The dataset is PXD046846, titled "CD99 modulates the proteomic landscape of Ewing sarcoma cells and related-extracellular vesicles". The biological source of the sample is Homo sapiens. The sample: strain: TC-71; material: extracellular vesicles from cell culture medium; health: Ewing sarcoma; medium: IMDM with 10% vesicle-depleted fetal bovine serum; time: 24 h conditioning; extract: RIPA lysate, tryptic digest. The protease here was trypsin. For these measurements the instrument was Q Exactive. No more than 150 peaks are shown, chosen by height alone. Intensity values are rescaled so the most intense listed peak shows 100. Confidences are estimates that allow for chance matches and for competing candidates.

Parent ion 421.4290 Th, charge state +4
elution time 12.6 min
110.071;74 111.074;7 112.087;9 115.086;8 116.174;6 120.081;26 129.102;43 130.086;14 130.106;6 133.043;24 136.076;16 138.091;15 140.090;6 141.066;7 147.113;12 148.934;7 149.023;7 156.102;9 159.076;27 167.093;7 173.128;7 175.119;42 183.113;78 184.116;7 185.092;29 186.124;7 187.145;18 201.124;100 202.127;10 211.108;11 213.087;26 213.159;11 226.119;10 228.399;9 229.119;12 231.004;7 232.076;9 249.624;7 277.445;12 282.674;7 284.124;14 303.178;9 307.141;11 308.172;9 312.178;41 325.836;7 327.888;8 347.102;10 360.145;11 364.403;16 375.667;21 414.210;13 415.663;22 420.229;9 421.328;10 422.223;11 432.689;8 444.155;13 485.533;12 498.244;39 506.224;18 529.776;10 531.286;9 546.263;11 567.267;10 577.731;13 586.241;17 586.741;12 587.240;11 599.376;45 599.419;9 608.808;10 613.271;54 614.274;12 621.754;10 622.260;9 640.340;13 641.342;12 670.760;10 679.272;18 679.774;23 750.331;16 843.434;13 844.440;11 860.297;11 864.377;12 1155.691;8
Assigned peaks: a2 201.124 | immonium H 110.071 | y5 613.271 | y1 175.119 | y2 312.178 | y4 498.244 | int. PD-CO 185.092 | immonium F 120.081 | int. PD 213.087 | immonium C(cam) 133.043 | y11²⁺ iso1 679.774 | y6²⁺ 375.667 | y8²⁺ 506.224 | y11²⁺ 679.272 | y9²⁺ 586.241 | y6 750.331 | y12⁴⁺ 364.403 | int. PDA 284.124 | y9-NH3²⁺ 577.731 | int. PDAC(cam) 444.155 | y12³⁺ 485.533 | y9²⁺ iso1 586.741 | y7 864.377 | b2 229.119 | y5 iso1 614.274 | y9²⁺ iso2 587.240 | b2-H2O 211.108 | y5²⁺ 307.141 | int. DAC(cam) 347.102 | a2 iso1 202.127 | b11²⁺ 621.754 | y11-NH3²⁺ 670.760 | int. AC(cam) 232.076 | immonium R-NH3 112.087 | b11²⁺ iso1 622.260 | y7²⁺ 432.689 | y4²⁺ 249.624 | immonium H iso1 111.074
Candidate: EVPDAC(cam)FNHN(deam)GEHR [near certain]
Mods: carbamidomethylation on C6 and deamidation on N10 | Molecular formula: C69H99N23O25S | Monoisotopic mass: 1681.6903 Da | Error: -2.0 ppm | Intensity explained: 56% | Source protein: Thrombospondin-1 (THBS1, P07996) | Protein positions: 594-607 | Residues the ladder does not order: E1-V2, D4-A5